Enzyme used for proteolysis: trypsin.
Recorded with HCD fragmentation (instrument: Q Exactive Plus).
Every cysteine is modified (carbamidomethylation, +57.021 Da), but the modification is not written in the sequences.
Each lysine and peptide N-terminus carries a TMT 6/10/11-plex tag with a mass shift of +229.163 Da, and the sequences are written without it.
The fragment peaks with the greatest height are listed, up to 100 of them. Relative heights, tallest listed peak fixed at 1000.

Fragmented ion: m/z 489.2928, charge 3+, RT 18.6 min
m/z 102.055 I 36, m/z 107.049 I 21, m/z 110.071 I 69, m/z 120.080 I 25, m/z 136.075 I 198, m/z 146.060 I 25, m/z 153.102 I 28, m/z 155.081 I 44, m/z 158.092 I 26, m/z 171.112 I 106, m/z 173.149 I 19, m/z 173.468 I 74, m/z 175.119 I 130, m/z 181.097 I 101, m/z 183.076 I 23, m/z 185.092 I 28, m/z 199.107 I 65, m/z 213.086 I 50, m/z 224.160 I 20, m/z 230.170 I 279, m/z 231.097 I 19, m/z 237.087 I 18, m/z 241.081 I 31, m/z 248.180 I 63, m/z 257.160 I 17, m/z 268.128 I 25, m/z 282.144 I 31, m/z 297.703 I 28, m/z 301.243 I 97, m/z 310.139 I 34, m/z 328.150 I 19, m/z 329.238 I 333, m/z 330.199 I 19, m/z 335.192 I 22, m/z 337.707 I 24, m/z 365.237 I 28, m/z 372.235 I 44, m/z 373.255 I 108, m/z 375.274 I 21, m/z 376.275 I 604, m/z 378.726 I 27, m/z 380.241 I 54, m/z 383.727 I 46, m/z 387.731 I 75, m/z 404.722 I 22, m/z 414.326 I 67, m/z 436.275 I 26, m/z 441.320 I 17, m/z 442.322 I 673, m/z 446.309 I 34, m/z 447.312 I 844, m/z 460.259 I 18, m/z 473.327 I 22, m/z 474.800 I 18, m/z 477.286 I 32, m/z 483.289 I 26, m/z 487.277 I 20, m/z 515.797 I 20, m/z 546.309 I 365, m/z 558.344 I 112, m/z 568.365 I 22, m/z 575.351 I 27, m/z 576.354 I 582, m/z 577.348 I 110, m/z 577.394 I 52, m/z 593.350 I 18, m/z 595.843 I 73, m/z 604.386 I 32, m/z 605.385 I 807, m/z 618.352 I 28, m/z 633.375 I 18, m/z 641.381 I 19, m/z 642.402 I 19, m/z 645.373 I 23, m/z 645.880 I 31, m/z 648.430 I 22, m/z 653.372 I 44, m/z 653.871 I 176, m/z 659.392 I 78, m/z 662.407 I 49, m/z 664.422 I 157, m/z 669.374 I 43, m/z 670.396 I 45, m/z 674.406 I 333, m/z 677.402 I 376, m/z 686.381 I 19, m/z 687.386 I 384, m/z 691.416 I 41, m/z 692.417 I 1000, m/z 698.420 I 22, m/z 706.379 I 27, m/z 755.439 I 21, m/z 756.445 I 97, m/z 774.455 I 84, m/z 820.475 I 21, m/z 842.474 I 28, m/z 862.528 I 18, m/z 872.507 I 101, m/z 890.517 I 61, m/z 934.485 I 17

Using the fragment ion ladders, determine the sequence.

From precursor m/z 489.2928 and charge 3+, the neutral mass comes to 1464.857 Da.

For the y series, read from the C-terminus and start from water plus a proton (19.018):
y1 376.275: +357.257 = K(+229.16)
y2 447.312: +71.037 = A
y3 576.354: +129.042 = E
y4 677.402: +101.048 = T
y5 774.455: +97.053 = P
Beyond the last y ion, up to the whole peptide (MH+): 691.41 = an unread stretch

Reading from the N-terminal end, the b series starts at a proton (1.007):
b1 329.238: +328.231 = V with the terminal +229.16
b2 442.322: +113.084 = L/I
b3 605.385: +163.063 = Y
b4 692.417: +87.032 = S
b6 890.517: +198.100 = a gap that may be P + T (this step gives no order)
Subtracting water and the last b ion from MH+: 557.34 = an unread stretch

The matching peptide is VIYSPTEAK; 1464.859 Da is its calculated mass. The mass differences alone cannot distinguish L from I.

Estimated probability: 99%
Ion assignments:
376.275,y(1)
447.312,y(2)
224.160,y(2) 2+
576.354,y(3)
677.402,y(4)
774.455,y(5)
387.731,y(5) 2+
329.238,b(1)
442.322,b(2)
605.385,b(3)
692.417,b(4)
890.517,b(6)
558.344,y(3)-H2O
659.392,y(4)-H2O
330.199,y(4)-H2O 2+
756.445,y(5)-H2O
378.726,y(5)-H2O 2+
674.406,b(4)-H2O
872.507,b(6)-H2O
301.243,a(1)
414.326,a(2)
577.394,a(3)
664.422,a(4)
862.528,a(6)
483.289,parent-H2O 3+
171.112,internal PT-CO
181.097,internal PT-H2O
185.092,internal SP
199.107,internal PT
213.086,internal TE-H2O
231.097,internal TE
310.139,internal PTE-H2O
328.150,internal PTE
102.055,Imm-E
136.075,Imm-Y
230.170,cleaved tag